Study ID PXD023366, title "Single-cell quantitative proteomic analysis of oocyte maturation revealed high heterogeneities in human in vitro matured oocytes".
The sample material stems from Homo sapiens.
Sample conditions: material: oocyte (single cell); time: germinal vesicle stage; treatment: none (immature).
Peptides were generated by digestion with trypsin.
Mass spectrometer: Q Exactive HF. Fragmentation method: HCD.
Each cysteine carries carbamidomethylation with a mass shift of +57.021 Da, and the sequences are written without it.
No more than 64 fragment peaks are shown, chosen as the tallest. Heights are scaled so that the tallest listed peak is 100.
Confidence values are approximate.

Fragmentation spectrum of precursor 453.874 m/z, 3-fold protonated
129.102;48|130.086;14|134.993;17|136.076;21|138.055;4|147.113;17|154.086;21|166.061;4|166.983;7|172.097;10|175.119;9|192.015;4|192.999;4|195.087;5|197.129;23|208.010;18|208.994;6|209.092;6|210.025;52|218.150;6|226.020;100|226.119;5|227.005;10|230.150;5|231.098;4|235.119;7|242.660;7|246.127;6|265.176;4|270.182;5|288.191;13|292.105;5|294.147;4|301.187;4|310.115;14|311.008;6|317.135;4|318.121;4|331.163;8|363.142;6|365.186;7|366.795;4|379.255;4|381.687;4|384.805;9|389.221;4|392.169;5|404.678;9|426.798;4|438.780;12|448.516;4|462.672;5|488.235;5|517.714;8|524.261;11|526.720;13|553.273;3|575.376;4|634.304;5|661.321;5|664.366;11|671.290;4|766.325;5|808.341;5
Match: KTEEYDTQAM[+15.9949]K, probable, 90%
PTMs: oxidation on M10; Elemental formula: C56H90N14O23S; Calculated monoisotopic mass: 1358.6024 Da; Share of listed intensity explained: 19%; Bond coverage: 6 of 10; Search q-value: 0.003; Protein match: Lipid scramblase CLPTM1L (CLPTM1L, Q96KA5); Measured neutral mass: 1358.600 Da; Residues whose order the peaks leave open: K1-T2, Y5-D6, T7-Q8
Peak annotations: y1-H2O+ = 129.102 | y1-NH3+ = 130.086 | imm Y = 136.076 | y1+ = 147.113 | b2+ = 230.150 | y2+ = 294.147 | y3-CH4SO+ = 301.187 | y3+ = 365.186 | b4+ = 488.235 | b6+ = 766.325